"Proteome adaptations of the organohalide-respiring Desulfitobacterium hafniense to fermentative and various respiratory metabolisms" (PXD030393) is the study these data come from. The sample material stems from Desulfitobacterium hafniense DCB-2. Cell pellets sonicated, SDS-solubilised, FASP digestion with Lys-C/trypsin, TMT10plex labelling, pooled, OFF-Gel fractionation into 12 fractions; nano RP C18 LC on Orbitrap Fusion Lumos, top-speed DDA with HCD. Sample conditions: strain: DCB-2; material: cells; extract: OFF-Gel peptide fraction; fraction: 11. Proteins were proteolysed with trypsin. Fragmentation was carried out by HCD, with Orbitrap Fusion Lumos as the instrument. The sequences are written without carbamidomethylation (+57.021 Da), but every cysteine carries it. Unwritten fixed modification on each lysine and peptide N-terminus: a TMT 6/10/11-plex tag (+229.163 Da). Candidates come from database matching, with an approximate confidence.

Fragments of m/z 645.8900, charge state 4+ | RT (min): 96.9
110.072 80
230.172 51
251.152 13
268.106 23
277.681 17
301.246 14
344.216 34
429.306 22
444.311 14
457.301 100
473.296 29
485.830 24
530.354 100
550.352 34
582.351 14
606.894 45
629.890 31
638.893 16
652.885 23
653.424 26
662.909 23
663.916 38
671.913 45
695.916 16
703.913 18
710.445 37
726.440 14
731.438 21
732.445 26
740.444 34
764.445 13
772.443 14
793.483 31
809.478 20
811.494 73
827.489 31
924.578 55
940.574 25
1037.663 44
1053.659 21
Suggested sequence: NIPVGTLLH[Oxidation]NIEM[Oxidation]KPGK 70%
Measured neutral mass: 2579.531 Da
Ion assignments: y3+ (530.354) | y4++ (444.311) | y6++ (582.351) | y7++ (638.893) | y8++ (695.916) | y9++ (772.443) | b1+ (344.216) | b2+ (457.301) | b4+ (653.424) | b5+ (710.445) | b6+ (811.494) | b7+ (924.578) | b8+ (1037.663) | b10++ (652.885) | y6-CH4SO++ (550.352) | y7-CH4SO++ (606.894) | y7-H2O++ (629.890) | y8-CH4SO++ (663.916) | y9-CH4SO++ (740.444) | b6-H2O+ (793.483) | a2+ (429.306) | int H[Oxidation]N (268.106) | imm. H (110.072) | intact tag (230.172)